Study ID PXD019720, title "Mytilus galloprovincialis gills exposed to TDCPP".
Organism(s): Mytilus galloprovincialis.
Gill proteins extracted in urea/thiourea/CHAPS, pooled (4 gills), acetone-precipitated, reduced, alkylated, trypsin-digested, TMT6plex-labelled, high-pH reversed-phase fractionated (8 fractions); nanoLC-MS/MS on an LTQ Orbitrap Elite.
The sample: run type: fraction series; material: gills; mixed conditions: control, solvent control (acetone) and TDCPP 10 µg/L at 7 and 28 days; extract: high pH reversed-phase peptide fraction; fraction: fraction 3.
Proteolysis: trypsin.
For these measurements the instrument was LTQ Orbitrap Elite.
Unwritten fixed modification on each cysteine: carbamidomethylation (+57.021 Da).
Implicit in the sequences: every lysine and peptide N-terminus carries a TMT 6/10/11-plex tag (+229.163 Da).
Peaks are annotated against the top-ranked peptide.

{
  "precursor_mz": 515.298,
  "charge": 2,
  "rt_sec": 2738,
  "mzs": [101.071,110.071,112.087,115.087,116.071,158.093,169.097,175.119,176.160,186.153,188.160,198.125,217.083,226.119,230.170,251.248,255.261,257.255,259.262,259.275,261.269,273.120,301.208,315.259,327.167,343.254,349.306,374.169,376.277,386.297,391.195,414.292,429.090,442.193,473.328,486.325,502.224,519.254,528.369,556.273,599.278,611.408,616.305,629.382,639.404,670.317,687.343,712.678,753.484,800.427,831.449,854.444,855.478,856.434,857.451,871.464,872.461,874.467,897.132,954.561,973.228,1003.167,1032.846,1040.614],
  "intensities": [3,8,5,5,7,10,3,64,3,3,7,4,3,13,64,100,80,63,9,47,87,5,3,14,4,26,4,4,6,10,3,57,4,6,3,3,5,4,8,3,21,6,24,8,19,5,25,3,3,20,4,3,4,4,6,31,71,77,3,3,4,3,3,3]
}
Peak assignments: 101.071 is Q immonium, 112.087 is R-17 immonium, 158.093 is y1-17, 175.119 is y1, 230.170 is whole tag, 273.120 is y2-17, 315.259 is a1, 327.167 is int PQT, 343.254 is b1, 374.169 is y3-17, 386.297 is a2, 391.195 is y3, 414.292 is b2, 442.193 is int PQTD, 502.224 is y4-17, 519.254 is y4, 599.278 is y5-17, 611.408 is a4, 616.305 is y5, 639.404 is b4, 670.317 is y6-17, 687.343 is y6, 855.478 is b6
Peptide: LAPQTDR, very high
Mods: only the fixed ones
Chemical formula: C41[13C]4H77N12[15N]O14
Cleavages seen: 5 of 6
Neutral mass: 1028.581 Da